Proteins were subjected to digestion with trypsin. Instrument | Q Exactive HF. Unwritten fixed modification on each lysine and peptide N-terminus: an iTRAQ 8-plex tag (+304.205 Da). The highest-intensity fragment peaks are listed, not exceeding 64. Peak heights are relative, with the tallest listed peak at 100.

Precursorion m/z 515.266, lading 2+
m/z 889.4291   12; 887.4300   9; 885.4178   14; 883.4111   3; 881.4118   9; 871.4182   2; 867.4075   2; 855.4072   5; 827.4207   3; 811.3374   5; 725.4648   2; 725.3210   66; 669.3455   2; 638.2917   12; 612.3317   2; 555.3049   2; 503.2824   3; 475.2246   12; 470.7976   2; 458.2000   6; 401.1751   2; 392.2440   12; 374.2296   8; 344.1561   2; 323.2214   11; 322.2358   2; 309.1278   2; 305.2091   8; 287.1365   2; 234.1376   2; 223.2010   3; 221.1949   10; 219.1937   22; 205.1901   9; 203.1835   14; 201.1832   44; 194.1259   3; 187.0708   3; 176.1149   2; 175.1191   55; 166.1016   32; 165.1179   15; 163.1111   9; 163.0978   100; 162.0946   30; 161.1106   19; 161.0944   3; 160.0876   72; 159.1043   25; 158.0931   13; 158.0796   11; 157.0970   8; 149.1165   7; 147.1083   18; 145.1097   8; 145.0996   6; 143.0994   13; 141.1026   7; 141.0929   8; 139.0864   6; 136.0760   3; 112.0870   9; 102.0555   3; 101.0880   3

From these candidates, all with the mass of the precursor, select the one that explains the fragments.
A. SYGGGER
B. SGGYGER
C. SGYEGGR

Answer: A
The number of matched b and y ions is 8 for A, 5 for B and 5 for C.

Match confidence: 98%
Fragment annotation: 175.1191 = y(1), 475.2246 = y(5), 638.2917 = y(6), 392.2440 = b(1), 555.3049 = b(2), 612.3317 = b(3), 669.3455 = b(4), 855.4072 = b(6), 158.0931 = y(1)-NH3, 287.1365 = y(2)-NH3, 344.1561 = y(3)-NH3, 401.1751 = y(4)-NH3, 458.2000 = y(5)-NH3, 827.4207 = a(6), 102.0555 = immonium E, 112.0870 = immonium R-NH3, 136.0760 = immonium Y, 305.2091 = cleaved tag